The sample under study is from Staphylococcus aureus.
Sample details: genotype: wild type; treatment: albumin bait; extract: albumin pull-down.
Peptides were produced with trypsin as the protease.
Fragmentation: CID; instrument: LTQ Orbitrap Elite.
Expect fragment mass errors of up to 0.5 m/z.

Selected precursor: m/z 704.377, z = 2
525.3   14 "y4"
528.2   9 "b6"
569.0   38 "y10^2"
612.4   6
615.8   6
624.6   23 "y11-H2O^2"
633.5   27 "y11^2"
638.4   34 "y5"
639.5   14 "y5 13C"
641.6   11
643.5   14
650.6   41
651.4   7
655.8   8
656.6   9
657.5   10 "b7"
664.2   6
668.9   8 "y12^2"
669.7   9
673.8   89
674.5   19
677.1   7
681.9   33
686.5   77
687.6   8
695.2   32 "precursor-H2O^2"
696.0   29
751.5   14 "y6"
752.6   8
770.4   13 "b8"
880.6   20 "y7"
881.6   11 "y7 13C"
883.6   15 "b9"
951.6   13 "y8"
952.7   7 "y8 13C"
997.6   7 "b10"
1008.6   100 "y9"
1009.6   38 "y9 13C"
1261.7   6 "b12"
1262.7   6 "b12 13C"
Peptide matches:
#1 AAEKGAEIINYTK - confident, 99%
PTMs: none | Theoretical neutral mass: 1406.7405 Da | Intensity explained: 54% | Source protein: Aerobic glycerol-3-phosphate dehydrogenase (glpD, Q99UH2) | Order not fixed by the main ion series: Y11-T12